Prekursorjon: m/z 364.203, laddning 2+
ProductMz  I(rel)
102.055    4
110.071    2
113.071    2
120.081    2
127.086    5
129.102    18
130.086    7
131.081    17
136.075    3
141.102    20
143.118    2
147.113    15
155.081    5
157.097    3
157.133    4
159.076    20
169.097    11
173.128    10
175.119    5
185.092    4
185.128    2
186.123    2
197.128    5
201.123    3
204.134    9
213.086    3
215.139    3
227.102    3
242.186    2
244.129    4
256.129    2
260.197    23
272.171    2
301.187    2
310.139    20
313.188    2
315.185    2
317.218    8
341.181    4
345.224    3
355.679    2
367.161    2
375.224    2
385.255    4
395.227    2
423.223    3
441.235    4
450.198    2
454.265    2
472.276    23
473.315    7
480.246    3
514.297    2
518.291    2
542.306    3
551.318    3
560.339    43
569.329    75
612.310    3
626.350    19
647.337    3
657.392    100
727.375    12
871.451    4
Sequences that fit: {"TGPPDIK": "probable, 95%"}
Modified residues: none | Theoretical neutral mass: 726.3912 Da | Matched intensity: 44% | Cleavages seen: 6 of 6 | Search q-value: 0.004 | Measured neutral mass: 726.391 Da | Order taken from the database: none
Assigned peaks: y5 = 569.33 | y2 = 260.20 | y4 = 472.28 | b2 = 159.08 | internal PPD = 310.14 | y6 = 626.35 | y1-H2O = 129.10 | a2 = 131.08 | y1 = 147.11 | y1-NH3 = 130.09 | y5-H2O = 551.32 | internal PPDI = 423.22 | y2-H2O = 242.19 | internal GPPD = 367.16 | y4-H2O = 454.27 | b3 = 256.13 | y3 = 375.22 | b5-H2O = 450.20

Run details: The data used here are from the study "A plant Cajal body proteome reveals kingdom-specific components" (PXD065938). The sample under study is from Nicotiana benthamiana. Sample details: material: leaf nuclear fractions and isolated Cajal bodies; extract: fluorescence-activated sorted nuclei and particles, crosslink reversed; method: label-free, Orbitrap Exploris 480, top20 HCD; pooled peak list. Protease for the digest: trypsin. Fragment m/z values are singly charged equivalents where a charge could be assigned, and as recorded otherwise.